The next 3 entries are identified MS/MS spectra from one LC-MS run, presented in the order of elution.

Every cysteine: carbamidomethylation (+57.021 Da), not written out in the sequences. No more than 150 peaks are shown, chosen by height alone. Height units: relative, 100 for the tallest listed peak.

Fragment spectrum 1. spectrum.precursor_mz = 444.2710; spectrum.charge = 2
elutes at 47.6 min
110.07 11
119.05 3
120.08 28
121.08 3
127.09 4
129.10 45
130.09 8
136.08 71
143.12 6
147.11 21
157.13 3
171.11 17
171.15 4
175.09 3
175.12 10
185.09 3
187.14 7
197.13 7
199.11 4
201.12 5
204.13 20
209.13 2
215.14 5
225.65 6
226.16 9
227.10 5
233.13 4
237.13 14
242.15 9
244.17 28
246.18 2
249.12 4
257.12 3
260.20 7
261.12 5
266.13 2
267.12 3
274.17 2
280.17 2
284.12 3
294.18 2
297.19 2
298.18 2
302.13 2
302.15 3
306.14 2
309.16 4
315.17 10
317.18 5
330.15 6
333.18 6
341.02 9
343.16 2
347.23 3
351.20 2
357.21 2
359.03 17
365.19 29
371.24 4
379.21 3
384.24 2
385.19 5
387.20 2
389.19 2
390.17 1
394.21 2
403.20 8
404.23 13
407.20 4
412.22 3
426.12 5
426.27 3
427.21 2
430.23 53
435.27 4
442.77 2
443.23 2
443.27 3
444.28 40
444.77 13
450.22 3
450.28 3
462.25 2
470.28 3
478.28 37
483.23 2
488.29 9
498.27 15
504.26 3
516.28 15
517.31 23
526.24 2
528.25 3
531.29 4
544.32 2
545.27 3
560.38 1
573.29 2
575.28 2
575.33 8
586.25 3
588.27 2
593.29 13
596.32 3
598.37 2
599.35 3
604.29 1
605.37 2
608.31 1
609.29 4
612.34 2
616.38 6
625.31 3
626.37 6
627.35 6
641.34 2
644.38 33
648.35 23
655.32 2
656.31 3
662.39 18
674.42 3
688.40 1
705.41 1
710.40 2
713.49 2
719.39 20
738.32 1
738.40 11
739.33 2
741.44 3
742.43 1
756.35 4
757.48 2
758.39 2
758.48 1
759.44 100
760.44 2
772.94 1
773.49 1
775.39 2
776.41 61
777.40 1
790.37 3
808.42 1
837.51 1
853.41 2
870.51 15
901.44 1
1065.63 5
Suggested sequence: KPGFTLPK
Match probability: 95%
Residues the ladder does not order: F4-T5
Peak labels:
ion	m/z
immonium F	120.08
immonium F M+1	121.08
y1-H2O	129.10
y1-NH3	130.09
y1	147.11
b2-NH3	209.13
b2	226.16
y2	244.17
y5-H2O(2+)	294.18
GFT internal	306.14
PGFT internal	403.20
prec-H2O(2+)	435.27
PGFTL internal	516.28
b5	531.29
y5	605.37
a6	616.38
b6-H2O	626.37
b6-NH3	627.35
b6	644.38
y6	662.39
y7	759.44
y7 M+1	760.44

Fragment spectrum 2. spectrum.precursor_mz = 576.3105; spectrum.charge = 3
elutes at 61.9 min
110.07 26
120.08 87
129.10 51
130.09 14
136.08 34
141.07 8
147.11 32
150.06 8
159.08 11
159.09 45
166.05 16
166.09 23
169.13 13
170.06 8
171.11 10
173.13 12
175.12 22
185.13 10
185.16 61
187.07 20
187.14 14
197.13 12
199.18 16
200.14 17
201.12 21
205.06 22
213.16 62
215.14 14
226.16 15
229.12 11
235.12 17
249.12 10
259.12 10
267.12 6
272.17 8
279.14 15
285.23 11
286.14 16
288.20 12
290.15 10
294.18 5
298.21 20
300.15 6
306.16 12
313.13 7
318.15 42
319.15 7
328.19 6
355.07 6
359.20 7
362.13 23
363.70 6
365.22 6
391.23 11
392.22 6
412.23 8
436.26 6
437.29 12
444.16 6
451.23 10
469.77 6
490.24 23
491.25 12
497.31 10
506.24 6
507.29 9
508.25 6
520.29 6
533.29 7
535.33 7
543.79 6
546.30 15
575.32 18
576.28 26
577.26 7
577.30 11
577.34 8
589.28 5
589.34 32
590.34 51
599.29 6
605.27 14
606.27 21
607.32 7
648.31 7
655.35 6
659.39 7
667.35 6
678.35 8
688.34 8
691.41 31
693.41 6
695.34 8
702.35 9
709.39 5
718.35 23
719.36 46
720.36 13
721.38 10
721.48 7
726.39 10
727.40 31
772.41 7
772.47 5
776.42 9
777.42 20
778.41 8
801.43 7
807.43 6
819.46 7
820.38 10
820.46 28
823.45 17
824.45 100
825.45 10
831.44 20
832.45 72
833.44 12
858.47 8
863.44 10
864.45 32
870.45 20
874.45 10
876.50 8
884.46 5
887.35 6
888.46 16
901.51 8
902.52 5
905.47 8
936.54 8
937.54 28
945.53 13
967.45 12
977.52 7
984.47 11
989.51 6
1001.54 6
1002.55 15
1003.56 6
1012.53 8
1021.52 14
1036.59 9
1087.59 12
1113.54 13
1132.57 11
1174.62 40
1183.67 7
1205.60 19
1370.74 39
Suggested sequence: GEVAPVSWELLGEGRK
Match probability: 90%
Residues the ladder does not order: G1-E2, P5-V6, G12-R15
Peak labels:
ion	m/z
y1-H2O	129.10
y1-NH3	130.09
y1	147.11
a2	159.08
immonium W	159.09
b2	187.07
b3	286.14
y5	546.30
y6	659.39
y7	772.47
y8	901.51
y9	1087.59
y10	1174.62
y12	1370.74

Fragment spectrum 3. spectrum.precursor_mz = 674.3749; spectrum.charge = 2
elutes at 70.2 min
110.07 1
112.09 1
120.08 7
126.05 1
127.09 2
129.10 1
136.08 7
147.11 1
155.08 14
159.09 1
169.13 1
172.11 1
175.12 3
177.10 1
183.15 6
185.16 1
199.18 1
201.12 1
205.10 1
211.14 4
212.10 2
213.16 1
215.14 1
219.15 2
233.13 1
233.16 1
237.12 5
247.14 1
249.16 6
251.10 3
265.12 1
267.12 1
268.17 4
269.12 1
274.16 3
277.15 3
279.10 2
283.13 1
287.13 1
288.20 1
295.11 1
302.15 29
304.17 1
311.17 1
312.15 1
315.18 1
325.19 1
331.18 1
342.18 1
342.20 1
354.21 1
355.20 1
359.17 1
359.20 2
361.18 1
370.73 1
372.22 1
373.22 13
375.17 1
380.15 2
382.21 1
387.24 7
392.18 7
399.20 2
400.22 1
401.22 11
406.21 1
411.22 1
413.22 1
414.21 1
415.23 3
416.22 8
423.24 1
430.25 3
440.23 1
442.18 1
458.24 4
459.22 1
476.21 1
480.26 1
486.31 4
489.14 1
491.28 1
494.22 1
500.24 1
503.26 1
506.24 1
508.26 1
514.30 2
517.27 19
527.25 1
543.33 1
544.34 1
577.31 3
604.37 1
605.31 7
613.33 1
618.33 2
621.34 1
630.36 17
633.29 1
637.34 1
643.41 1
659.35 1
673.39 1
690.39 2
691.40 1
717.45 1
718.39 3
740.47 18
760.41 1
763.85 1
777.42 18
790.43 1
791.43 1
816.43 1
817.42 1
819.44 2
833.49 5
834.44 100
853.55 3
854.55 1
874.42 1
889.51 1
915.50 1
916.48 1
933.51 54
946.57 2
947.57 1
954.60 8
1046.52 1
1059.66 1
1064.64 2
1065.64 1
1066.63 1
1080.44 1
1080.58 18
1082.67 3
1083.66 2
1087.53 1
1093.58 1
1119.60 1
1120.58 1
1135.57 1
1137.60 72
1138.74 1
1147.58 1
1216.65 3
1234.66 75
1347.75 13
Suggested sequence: IPGFVGFITGPSR
Match probability: 99%
Residues the ladder does not order: P11-S12
Peak labels:
ion	m/z
immonium R-NH3	112.09
immonium F	120.08
PG-CO internal	127.09
PG internal	155.08
y1	175.12
GF-CO internal	177.10
a2	183.15
GF internal	205.10
b2	211.14
IT internal	215.14
FV-CO internal	219.15
FV internal	247.14
b3	268.17
PGF internal	302.15
GFV internal	304.17
y3-NH3	342.18
y3	359.20
GFVG internal	361.18
a4	387.24
y4-NH3	399.20
PGFV internal	401.22
b4	415.23
y4	416.22
PGFVG internal	458.24
a5	486.31
y5-NH3	500.24
b5	514.30
y5	517.27
PGFVGF internal	605.31
y6-NH3	613.33
y6	630.36
a7	690.39
a7 M+1	691.40
b7	718.39
y7	777.42
y8-H2O	816.43
y8-NH3	817.42
y8	834.44
y9-H2O	915.50
y9-NH3	916.48
y9	933.51
y10	1080.58
y11-H2O	1119.60
y11-NH3	1120.58
y11	1137.60
y12-H2O	1216.65
y12	1234.66
prec	1347.75

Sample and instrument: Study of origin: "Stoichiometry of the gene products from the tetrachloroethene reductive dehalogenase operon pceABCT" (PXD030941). Proteolysis: trypsin. The mass spectrometer was Orbitrap Exploris 480.